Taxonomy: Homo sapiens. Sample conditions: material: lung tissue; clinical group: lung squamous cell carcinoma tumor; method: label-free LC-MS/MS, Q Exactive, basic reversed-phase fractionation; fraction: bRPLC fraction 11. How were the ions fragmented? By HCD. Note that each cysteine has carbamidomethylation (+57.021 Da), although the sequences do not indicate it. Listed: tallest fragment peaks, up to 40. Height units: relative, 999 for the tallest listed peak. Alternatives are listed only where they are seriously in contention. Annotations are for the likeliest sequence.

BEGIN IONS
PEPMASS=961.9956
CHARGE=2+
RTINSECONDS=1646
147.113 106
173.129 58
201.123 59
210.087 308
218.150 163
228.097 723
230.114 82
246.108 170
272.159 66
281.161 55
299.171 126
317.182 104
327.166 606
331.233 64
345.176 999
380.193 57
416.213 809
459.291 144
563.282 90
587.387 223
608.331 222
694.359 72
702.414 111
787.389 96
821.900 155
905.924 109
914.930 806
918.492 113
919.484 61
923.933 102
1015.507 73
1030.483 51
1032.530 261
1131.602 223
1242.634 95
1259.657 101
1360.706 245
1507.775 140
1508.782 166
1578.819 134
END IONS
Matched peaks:
* 147.113 = y1
* 201.123 = y2-NH3
* 218.150 = y2
* 228.097 = b2-H2O
* 230.114 = int(TQ)
* 246.108 = b2
* 272.159 = int(TVA)
* 317.182 = a3
* 327.166 = b3-H2O
* 331.233 = y3
* 345.176 = b3
* 416.213 = b4
* 459.291 = y5
* 563.282 = b5
* 587.387 = y6
* 702.414 = y7
* 918.492 = y9
* 1015.507 = y10-NH3
* 1032.530 = y10
* 1131.602 = y11
* 1242.634 = y12-NH3
* 1259.657 = y12
* 1360.706 = y13
* 1507.775 = y14
* 1508.782 = y14 13C
* 1578.819 = y15
Matches:
1) [+43.0058]-TTVAFTQVNSEDKGALAK | 99%
Mods: carbamylation on the N-terminus
Chemical formula: C82H135N23O30
Monoisotopic mass: 1921.9745 Da
Precursor error: +1.1 ppm
Matched intensity: 73%
Cleavages seen: 14 of 17
Residues the ladder does not order: T1-T2, S10-E11, G14-A15